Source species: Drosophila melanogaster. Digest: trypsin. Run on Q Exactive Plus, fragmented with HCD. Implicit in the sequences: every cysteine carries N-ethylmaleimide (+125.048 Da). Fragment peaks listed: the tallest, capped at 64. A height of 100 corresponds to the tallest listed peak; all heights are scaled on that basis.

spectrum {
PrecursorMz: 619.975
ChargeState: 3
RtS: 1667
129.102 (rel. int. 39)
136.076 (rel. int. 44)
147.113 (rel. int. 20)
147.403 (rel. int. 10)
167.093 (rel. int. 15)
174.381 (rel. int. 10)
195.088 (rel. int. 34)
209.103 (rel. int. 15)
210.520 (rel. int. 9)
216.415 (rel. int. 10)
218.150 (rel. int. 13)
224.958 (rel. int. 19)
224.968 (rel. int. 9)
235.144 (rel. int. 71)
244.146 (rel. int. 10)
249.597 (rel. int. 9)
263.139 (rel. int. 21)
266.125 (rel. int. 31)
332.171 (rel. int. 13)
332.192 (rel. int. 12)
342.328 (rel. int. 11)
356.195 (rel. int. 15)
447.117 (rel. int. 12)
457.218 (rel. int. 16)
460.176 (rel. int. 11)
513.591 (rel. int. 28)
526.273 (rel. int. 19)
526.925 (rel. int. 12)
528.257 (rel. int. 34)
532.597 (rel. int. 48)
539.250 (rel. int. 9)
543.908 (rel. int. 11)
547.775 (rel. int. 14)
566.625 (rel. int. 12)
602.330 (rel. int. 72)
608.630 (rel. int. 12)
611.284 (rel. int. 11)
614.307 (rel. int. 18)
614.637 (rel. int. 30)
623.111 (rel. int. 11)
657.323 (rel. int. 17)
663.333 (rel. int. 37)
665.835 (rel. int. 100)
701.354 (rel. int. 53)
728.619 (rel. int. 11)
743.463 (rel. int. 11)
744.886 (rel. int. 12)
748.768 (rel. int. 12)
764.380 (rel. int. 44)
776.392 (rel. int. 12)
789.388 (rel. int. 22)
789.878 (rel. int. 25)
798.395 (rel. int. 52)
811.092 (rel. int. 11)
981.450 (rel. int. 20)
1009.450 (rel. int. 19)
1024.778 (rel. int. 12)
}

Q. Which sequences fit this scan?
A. YVGHAPNQNLTHGHNAK - firm

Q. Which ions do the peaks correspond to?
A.
ion	m/z
y1 +K	147.113
y2 +A	218.150
y3 +N	332.192
y5 +GH	526.273
y6 +H	663.333
y6²⁺	332.171
y7 +T	764.380
y12²⁺	665.835
y13²⁺ +A	701.354
y14³⁺ +H	513.591
y15²⁺ +G	798.395
y15³⁺	532.597
b2 +YV	263.139
b4 +GH	457.218
b5 +A	528.257
b9	981.450
b10²⁺ +L	547.775
y1-H2O	129.102
y12-NH3²⁺	657.323
y15-H2O²⁺	789.388
y15-NH3²⁺	789.878
a2	235.144
precursor-NH3³⁺	614.307
int GH-CO	167.093
int GH	195.088
int HA	209.103
int GHA	266.125
int QNL	356.195
imm Y	136.076
precursor-NH3³⁺ 13C	614.637